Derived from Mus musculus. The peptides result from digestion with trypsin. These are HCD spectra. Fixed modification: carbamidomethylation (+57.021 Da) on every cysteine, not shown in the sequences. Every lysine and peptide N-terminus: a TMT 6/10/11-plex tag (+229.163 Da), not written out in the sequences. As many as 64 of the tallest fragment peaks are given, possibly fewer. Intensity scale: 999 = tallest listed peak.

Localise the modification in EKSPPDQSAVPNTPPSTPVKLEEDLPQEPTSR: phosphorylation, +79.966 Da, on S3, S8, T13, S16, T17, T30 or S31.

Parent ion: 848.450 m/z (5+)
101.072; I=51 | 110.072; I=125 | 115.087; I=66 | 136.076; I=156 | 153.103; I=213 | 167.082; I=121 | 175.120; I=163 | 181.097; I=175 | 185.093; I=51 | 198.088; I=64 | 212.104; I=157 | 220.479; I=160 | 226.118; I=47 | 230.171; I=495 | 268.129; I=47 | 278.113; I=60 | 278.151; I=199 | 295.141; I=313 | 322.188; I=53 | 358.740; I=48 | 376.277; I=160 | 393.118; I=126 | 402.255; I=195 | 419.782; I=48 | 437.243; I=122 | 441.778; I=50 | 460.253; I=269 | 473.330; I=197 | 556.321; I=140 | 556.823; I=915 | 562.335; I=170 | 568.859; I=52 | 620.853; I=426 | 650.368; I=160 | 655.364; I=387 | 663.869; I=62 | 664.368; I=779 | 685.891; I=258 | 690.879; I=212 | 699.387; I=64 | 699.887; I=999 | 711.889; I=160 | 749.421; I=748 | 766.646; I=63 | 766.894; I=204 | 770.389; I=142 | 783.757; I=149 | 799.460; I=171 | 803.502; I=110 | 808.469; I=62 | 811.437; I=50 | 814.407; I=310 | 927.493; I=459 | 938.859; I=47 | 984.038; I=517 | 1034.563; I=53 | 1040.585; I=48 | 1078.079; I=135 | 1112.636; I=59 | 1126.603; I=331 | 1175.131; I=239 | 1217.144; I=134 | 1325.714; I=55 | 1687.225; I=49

Position of the modification: T13. Written out: EKSPPDQSAVPNT(ph)PPSTPVKLEEDLPQEPTSR. Agreement with y19+++ at 783.757, y18++ at 1126.603 and y19++ at 1175.131 is found for T13 but not for S16. When tested against y19+++ at 783.757, y18++ at 1126.603 and y19++ at 1175.131, the placement at T13 holds and the placement at T17 does not. Checked against b8++ at 664.368, b9++ at 699.887 and b10++ at 749.421: T13 fits, no fit for S8.

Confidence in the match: 98%
Matched peaks: 175.12 = y1; 460.25 = y4; 814.41 = y7; 927.49 = y8; 984.04 = y15++; 1034.56 = y16++; 1078.08 = y17++; 1126.60 = y18++; 1175.13 = y19++; 783.76 = y19+++; 358.74 = b2++; 803.50 = b3; 402.26 = b3++; 1112.64 = b6; 556.82 = b6++; 620.85 = b7++; 664.37 = b8++; 699.89 = b9++; 749.42 = b10++; 441.78 = b4-H2O++; 655.36 = b8-H2O++; 690.88 = b9-H2O++; 167.08 = SP-H2O internal; 185.09 = SP internal; 212.10 = PN internal; 226.12 = PQ internal; 393.12 = PNT(ph) internal; 101.07 = Imm-Q; 230.17 = tag ion